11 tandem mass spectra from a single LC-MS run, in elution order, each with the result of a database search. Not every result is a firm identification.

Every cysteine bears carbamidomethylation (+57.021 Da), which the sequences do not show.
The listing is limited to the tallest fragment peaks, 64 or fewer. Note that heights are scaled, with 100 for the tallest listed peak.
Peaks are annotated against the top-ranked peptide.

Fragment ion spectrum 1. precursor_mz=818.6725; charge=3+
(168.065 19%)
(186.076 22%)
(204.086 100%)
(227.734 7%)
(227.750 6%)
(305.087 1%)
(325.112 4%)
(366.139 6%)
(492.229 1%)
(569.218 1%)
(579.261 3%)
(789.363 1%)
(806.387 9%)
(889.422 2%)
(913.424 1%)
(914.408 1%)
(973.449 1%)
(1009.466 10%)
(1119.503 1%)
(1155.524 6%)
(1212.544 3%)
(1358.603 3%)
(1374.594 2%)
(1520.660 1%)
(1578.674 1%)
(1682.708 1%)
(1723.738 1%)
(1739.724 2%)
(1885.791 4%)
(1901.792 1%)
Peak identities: {"492.229": "y4", "579.261": "y5", "168.065": "HexNAc-2H2O oxonium", "186.076": "HexNAc-H2O oxonium", "204.086": "HexNAc oxonium", "366.139": "HexHexNAc oxonium", "806.387": "Y0", "1009.466": "Y1", "1155.524": "Y1+Fuc", "1212.544": "Y2", "1358.603": "Y2+Fuc", "1374.594": "Y3"}
Best candidate: N(HexNAc5Hex3Fuc1)ISSEEK, very likely, 90%
Theoretical neutral mass: 2452.9950 Da | Backbone bonds with an ion: 2 of 6

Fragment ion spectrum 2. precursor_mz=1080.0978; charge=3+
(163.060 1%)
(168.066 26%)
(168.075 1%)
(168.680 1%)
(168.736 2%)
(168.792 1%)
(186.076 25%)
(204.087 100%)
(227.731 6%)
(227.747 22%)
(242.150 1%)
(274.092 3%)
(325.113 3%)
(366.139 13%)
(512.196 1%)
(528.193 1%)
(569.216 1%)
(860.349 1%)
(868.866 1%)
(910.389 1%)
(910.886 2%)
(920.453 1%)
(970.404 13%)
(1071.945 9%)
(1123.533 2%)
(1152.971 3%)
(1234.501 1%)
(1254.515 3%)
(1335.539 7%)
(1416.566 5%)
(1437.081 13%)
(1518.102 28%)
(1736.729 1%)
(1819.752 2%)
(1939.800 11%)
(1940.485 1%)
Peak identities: -
Best candidate: unknown

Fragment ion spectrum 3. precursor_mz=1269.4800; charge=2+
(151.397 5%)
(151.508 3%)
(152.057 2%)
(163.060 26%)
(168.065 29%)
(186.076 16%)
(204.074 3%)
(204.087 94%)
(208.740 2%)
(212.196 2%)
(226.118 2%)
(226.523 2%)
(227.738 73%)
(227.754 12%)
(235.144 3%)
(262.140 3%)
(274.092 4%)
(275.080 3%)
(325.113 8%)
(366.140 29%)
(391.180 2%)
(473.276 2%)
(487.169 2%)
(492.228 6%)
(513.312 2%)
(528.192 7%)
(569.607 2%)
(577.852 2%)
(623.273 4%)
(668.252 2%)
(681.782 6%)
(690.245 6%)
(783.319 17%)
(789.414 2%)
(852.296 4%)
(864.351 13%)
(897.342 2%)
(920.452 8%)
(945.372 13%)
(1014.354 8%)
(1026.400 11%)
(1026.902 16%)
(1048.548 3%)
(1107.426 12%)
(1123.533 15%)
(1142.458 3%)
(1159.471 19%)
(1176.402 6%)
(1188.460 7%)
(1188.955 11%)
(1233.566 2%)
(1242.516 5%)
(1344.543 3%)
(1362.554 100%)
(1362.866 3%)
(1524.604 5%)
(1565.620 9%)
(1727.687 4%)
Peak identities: {"262.140": "y2", "391.180": "y3", "492.228": "y4", "623.273": "y5", "897.342": "y7", "668.252": "b5", "235.144": "a2", "168.065": "HexNAc-2H2O oxonium", "186.076": "HexNAc-H2O oxonium", "204.087": "HexNAc oxonium", "366.140": "HexHexNAc oxonium", "528.192": "Hex2HexNAc oxonium", "681.782": "Y1++", "783.319": "Y2++", "864.351": "Y3++", "945.372": "Y4++", "1026.400": "Y5++", "1159.471": "Y0", "1362.554": "Y1", "1565.620": "Y2", "1727.687": "Y3", "275.080": "int(CN)", "1026.902": "Y5++ iso1"}
Best candidate: VYCN(HexNAc2Hex6)MTEDK, very likely, 90%
Theoretical neutral mass: 2536.9442 Da | Backbone bonds with an ion: 5 of 8

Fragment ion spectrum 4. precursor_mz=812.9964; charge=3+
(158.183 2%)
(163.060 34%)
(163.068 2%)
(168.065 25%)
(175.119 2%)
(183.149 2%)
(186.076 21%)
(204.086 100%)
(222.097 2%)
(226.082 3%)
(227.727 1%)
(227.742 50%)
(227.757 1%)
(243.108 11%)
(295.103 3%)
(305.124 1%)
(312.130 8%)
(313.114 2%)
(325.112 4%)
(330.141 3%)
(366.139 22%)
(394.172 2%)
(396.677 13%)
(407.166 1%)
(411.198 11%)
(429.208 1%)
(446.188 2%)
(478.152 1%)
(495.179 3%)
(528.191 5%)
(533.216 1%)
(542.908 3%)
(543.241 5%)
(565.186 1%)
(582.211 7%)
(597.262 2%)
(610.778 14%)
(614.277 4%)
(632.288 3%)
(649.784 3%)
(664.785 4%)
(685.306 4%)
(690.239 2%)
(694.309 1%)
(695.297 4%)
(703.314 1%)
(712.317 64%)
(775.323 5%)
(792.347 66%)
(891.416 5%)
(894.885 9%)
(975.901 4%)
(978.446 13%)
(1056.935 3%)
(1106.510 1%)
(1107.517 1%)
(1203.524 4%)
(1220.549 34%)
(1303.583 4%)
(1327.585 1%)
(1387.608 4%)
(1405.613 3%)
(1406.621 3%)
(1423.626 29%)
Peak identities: {"175.119": "y1", "495.179": "y3", "582.211": "y4", "695.297": "y5", "792.347": "y6", "396.677": "y6++", "891.416": "y7", "978.446": "y8", "1106.510": "y9", "243.108": "b2", "330.141": "b3", "429.208": "b4", "478.152": "y3-NH3", "565.186": "y4-NH3", "775.323": "y6-NH3", "226.082": "b2-NH3", "312.130": "b3-H2O", "313.114": "b3-NH3", "411.198": "b4-H2O", "168.065": "HexNAc-2H2O oxonium", "186.076": "HexNAc-H2O oxonium", "204.086": "HexNAc oxonium", "366.139": "HexHexNAc oxonium", "528.191": "Hex2HexNAc oxonium", "542.908": "Y2+++", "610.778": "Y0++", "712.317": "Y1++", "894.885": "Y3++", "975.901": "Y4++", "1056.935": "Y5++", "1220.549": "Y0", "1423.626": "Y1", "543.241": "Y2+++ iso1", "1107.517": "y9 iso1"}
Best candidate: N(HexNAc2Hex5)QSVPLSCCR, very likely, 90%
Theoretical neutral mass: 2435.9666 Da | Backbone bonds with an ion: 8 of 9

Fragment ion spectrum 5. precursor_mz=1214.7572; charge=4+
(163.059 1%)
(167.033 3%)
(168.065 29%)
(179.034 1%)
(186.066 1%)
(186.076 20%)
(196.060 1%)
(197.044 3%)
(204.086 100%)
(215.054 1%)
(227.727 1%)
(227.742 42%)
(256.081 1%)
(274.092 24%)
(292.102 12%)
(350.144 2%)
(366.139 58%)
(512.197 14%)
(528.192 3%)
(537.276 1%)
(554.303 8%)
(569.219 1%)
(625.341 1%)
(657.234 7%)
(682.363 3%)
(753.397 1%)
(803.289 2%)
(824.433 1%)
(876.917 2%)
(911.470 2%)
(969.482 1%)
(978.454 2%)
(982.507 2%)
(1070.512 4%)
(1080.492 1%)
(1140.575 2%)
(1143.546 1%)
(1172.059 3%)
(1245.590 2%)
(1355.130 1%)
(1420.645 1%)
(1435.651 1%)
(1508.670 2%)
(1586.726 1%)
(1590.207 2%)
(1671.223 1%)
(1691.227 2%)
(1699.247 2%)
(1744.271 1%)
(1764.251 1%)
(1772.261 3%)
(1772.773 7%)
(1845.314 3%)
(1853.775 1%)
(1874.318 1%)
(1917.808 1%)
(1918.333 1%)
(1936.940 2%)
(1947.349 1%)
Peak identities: {"554.303": "y5", "625.341": "y6", "682.363": "y7", "753.397": "y8", "824.433": "y9", "911.470": "y10", "982.507": "y11", "1140.575": "y13", "876.917": "y20++", "537.276": "y5-NH3", "168.065": "HexNAc-2H2O oxonium", "186.076": "HexNAc-H2O oxonium", "204.086": "HexNAc oxonium", "274.092": "NeuAc-H2O oxonium", "292.102": "NeuAc oxonium", "366.139": "HexHexNAc oxonium", "512.197": "HexHexNAcFuc oxonium", "528.192": "Hex2HexNAc oxonium", "657.234": "HexHexNAcNeuAc oxonium", "1070.512": "Y1++", "1143.546": "Y1+Fuc++", "1172.059": "Y2++", "1936.940": "Y0"}
Best candidate: ALPGGTDN(HexNAc6Hex6Fuc1NeuAc2)ASAASAAGAPGPQR, very likely, 90%
Theoretical neutral mass: 4854.9818 Da | Backbone bonds with an ion: 9 of 21

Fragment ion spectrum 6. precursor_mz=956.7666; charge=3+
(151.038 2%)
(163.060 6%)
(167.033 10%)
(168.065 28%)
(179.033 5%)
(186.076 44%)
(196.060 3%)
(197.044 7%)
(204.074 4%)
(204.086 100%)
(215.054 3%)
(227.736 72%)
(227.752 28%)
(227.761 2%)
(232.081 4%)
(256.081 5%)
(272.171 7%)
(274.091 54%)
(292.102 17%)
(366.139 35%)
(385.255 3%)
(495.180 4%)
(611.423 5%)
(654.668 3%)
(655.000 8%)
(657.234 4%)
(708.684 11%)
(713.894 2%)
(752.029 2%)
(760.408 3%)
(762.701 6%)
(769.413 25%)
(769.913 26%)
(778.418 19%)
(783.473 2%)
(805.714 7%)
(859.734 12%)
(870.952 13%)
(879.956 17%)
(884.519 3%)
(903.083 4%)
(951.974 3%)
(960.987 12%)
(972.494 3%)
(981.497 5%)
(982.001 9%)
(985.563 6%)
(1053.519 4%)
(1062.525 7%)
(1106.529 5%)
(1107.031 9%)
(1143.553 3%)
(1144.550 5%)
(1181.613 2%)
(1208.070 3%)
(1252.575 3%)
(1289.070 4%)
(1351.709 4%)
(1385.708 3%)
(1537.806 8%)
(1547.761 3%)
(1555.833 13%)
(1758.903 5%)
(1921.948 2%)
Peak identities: {"272.171": "y2", "385.255": "y3", "611.423": "y5", "783.473": "y7", "884.519": "y8", "985.563": "y9", "713.894": "y13++", "168.065": "HexNAc-2H2O oxonium", "186.076": "HexNAc-H2O oxonium", "204.086": "HexNAc oxonium", "274.091": "NeuAc-H2O oxonium", "292.102": "NeuAc oxonium", "366.139": "HexHexNAc oxonium", "657.234": "HexHexNAcNeuAc oxonium", "778.418": "Y0++", "879.956": "Y1++", "1555.833": "Y0", "1758.903": "Y1"}
Best candidate: EPSEKTTGDIILPR and O-linked sugar of composition HexNAc2Hex2NeuAc2 (+1312.455 Da), position not fixed by the fragments, very likely, 90%

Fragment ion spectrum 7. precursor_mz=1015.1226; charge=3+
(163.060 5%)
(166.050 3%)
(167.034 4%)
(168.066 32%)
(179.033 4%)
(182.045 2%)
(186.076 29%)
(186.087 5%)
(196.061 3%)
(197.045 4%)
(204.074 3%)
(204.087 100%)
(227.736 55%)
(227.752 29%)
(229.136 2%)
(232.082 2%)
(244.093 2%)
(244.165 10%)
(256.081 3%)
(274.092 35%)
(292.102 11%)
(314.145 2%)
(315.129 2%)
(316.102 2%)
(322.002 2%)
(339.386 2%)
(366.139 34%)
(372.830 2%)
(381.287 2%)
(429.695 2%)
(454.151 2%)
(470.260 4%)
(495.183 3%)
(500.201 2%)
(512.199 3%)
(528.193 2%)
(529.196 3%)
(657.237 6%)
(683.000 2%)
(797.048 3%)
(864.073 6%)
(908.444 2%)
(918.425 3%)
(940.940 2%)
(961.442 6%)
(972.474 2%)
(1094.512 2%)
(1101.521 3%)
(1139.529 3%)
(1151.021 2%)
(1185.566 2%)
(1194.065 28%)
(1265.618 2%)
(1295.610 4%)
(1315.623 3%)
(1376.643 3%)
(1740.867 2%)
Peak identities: -
Best candidate: none found

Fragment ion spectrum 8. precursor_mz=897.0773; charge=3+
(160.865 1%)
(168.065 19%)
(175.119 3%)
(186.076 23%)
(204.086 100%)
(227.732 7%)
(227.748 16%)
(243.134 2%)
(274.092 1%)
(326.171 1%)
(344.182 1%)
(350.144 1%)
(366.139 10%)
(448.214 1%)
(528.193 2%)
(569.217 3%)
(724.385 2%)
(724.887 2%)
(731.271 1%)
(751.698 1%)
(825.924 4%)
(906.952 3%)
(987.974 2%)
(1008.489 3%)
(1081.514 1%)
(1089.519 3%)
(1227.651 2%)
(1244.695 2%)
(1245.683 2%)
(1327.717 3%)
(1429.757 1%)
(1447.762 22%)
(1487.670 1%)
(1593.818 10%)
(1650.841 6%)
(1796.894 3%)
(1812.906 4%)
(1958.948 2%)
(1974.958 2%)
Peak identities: {"175.119": "y1", "448.214": "y4", "243.134": "b2", "344.182": "b3", "326.171": "b3-H2O", "168.065": "HexNAc-2H2O oxonium", "186.076": "HexNAc-H2O oxonium", "204.086": "HexNAc oxonium", "366.139": "HexHexNAc oxonium", "528.193": "Hex2HexNAc oxonium", "724.385": "Y1++", "825.924": "Y2++", "906.952": "Y3++", "987.974": "Y4++", "1244.695": "Y0", "1447.762": "Y1", "1593.818": "Y1+Fuc", "1650.841": "Y2", "1796.894": "Y2+Fuc", "1812.906": "Y3", "1974.958": "Y4", "724.887": "Y1++ iso1"}
Best candidate: IETILLN(HexNAc4Hex3Fuc1)GTDR, very likely, 90%
Theoretical neutral mass: 2688.2111 Da | Backbone bonds with an ion: 4 of 10

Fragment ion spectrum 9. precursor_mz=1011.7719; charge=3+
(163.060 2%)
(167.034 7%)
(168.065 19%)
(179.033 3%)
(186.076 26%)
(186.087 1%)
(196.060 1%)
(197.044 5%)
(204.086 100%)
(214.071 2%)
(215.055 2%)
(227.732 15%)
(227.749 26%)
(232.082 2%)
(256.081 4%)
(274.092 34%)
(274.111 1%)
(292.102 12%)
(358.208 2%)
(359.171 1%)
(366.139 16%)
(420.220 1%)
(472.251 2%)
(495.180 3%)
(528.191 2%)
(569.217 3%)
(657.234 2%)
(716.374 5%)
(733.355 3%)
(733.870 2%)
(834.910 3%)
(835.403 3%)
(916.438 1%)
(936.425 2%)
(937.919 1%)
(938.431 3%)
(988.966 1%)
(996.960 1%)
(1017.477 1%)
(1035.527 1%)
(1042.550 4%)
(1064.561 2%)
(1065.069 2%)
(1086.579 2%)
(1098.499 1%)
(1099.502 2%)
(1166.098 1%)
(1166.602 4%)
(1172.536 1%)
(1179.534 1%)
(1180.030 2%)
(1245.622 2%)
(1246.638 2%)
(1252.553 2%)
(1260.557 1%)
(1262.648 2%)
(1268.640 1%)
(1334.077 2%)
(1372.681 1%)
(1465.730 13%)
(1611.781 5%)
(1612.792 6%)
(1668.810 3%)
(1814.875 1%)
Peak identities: {"358.208": "y3", "472.251": "y4", "716.374": "y6", "1035.527": "y9", "1099.502": "b10-NH3", "168.065": "HexNAc-2H2O oxonium", "186.076": "HexNAc-H2O oxonium", "204.086": "HexNAc oxonium", "366.139": "HexHexNAc oxonium", "528.191": "Hex2HexNAc oxonium", "733.355": "Y1++", "834.910": "Y2++", "996.960": "Y4++", "1262.648": "Y0", "1465.730": "Y1", "1611.781": "Y1+Fuc", "1668.810": "Y2", "1814.875": "Y2+Fuc", "359.171": "int(PFN)", "1612.792": "Y1+Fuc iso1"}
Best candidate: INFTAPFNPNK plus an N-glycan near 1769 Da; its composition is open, taking the precursor as the M+2 isotope peak, very likely, 90%

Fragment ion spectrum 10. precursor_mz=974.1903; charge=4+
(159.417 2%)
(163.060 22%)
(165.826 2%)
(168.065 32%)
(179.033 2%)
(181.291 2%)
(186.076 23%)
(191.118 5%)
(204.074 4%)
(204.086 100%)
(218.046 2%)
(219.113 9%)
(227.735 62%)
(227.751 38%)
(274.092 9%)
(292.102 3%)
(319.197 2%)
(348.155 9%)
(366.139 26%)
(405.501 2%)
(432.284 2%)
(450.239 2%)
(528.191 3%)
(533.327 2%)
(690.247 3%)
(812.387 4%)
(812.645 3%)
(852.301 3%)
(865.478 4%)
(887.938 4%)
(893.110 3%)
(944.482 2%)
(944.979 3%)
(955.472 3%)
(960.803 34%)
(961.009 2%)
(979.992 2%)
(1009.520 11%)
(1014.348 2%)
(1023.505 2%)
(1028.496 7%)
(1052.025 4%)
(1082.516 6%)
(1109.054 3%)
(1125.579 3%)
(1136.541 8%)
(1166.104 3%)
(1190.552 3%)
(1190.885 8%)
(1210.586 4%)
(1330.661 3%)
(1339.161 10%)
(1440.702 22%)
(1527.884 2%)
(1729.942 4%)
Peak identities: {"319.197": "y3", "432.284": "y4", "533.327": "y5", "1009.520": "y9", "887.938": "y15++", "944.482": "y16++", "979.992": "y17++", "1023.505": "y18++", "1052.025": "y19++", "1109.054": "y20++", "219.113": "b2", "348.155": "b3", "191.118": "a2", "168.065": "HexNAc-2H2O oxonium", "186.076": "HexNAc-H2O oxonium", "204.086": "HexNAc oxonium", "366.139": "HexHexNAc oxonium", "528.191": "Hex2HexNAc oxonium", "893.110": "Y0+++", "960.803": "Y1+++", "1028.496": "Y2+++", "1082.516": "Y3+++", "1136.541": "Y4+++", "1190.552": "Y5+++", "1339.161": "Y0++", "1440.702": "Y1++", "944.979": "y16++ iso1", "1190.885": "Y5+++ iso1"}
Best candidate: FAEINGSALCSYNIKPSEYTLTAK plus an N-glycan near 1216 Da; its composition is open, very likely, 90%

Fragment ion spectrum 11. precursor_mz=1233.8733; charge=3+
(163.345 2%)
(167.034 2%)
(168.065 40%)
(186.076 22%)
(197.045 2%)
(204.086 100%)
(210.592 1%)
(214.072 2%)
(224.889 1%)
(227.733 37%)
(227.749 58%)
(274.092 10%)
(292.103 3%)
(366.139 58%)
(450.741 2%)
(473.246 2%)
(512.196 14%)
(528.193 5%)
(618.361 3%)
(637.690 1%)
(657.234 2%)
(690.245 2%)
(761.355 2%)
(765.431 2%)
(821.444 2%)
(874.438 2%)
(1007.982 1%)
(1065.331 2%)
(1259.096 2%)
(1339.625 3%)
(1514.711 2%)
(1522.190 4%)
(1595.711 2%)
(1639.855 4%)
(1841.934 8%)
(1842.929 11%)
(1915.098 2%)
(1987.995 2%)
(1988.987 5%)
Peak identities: {"618.361": "y5", "765.431": "y6", "761.355": "b7", "874.438": "b8", "168.065": "HexNAc-2H2O oxonium", "186.076": "HexNAc-H2O oxonium", "204.086": "HexNAc oxonium", "274.092": "NeuAc-H2O oxonium", "292.103": "NeuAc oxonium", "366.139": "HexHexNAc oxonium", "512.196": "HexHexNAcFuc oxonium", "528.193": "Hex2HexNAc oxonium", "657.234": "HexHexNAcNeuAc oxonium", "1841.934": "Y1", "1987.995": "Y1+Fuc", "1842.929": "Y1 iso1", "1988.987": "Y1+Fuc iso1"}
Best candidate: MTQESALIFPFLN(HexNAc4Hex5Fuc1NeuAc1)K via the M+1 peak, very likely, 90%
Theoretical neutral mass: 3697.5837 Da | Backbone bonds with an ion: 3 of 13

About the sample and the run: Protease: trypsin. Fragmentation | HCD.